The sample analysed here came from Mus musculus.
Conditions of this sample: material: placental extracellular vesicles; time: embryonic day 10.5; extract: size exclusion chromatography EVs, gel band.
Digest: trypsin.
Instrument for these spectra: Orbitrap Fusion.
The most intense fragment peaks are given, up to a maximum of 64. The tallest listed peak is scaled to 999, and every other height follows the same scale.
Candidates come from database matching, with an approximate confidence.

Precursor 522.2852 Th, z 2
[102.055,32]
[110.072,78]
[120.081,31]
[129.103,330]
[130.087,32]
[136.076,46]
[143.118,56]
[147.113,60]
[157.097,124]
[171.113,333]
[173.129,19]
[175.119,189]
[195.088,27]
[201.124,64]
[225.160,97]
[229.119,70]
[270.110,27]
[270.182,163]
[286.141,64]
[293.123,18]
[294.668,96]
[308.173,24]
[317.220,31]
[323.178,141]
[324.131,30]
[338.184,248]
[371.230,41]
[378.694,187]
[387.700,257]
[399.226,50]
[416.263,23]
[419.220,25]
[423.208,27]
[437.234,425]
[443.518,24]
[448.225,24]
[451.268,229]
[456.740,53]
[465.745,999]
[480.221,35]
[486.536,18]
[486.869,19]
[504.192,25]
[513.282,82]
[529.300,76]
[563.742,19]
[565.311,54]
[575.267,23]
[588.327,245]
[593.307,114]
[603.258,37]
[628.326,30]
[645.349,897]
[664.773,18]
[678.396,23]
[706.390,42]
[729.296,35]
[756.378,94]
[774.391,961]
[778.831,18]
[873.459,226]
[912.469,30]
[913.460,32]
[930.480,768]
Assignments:
- y8^2, 465.745
- y6, 774.391
- y5, 645.349
- y8, 930.480
- y7^2, 437.234
- b2, 171.113
- internal-GV-28, 129.103
- y6^2, 387.700
- y2, 338.184
- y4, 588.327
- y3, 451.268
- y7, 873.459
- y1, 175.119
- y6-18^2, 378.694
- b3, 270.182
- y5^2, 323.178
- internal-GV, 157.097
- b6, 593.307
- y4^2, 294.668
- y6-18, 756.378
- prec-18^2, 513.282
- imm H, 110.072
- internal-VE, 229.119
- internal-VE-28, 201.124
- internal-GVE, 286.141
- a2, 143.118
- a6, 565.311
- y8-18^2, 456.740
- b4, 399.226
- imm Y, 136.076
- b7, 706.390
- a4, 371.230
- imm E, 102.055
- y8-17, 913.460
- internal-EGH, 324.131
- y5-17, 628.326
- y8-18, 912.469
- internal-GH, 195.088
- internal-GHI, 308.173
- a7, 678.396
Rank 1: IGVEGHIYR [99%]
Formula: C47H74N14O13
Theoretical neutral mass: 1042.5560 Da
Mass error: -0.1 ppm
Bonds covered: 8 of 8
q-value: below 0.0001
Protein: Endogenous retroviral sequence 3 (Erv3, Q9DAX3)
Taxon: Mus musculus
Residues whose order the peaks leave open: none